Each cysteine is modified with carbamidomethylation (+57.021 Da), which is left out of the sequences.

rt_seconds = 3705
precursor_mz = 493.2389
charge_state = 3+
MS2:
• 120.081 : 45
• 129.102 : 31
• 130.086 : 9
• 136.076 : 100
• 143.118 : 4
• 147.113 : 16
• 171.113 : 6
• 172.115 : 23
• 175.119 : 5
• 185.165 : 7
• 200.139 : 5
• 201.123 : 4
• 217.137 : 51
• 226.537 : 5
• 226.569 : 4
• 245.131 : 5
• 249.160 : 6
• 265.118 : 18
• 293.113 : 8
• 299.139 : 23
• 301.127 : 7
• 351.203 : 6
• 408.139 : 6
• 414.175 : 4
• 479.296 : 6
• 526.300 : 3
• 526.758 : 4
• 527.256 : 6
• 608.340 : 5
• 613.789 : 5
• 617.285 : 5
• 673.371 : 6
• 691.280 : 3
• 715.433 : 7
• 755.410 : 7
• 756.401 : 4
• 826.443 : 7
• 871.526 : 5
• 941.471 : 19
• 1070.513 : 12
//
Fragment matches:
120.081  imm. F
129.102  y1-H2O
130.086  y1-NH3
136.076  imm. Y
147.113  y1
217.137  a2
245.131  b2
265.118  internal YE-CO
293.113  internal YE
351.203  y3
408.139  internal YED
479.296  y4
526.758  y9-H2O^2
608.340  y5
617.285  y10^2
755.410  y6
826.443  y7
941.471  y8
1070.513  y9
Best candidate: MIYEDAFEKGFK
How sure: 99%
Other possibilities: none in contention
Modifications: none
Theoretical neutral mass: 1476.6959 Da
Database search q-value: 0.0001
Source protein: Anti-sigma factor antagonist (Ferpe_0996, H9UC62)
Location: 29-40
Observed mass: 1476.695 Da
Stretches of unproven order: M1-I2, G10-F11

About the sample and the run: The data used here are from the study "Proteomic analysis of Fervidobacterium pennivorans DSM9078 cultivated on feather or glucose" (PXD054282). The sample comes from Fervidobacterium pennivorans DSM 9078. Experimental condition: strain: DSM 9078; genome: CP003260. Digestion of the proteins employed trypsin. Instrument = Orbitrap Exploris 480.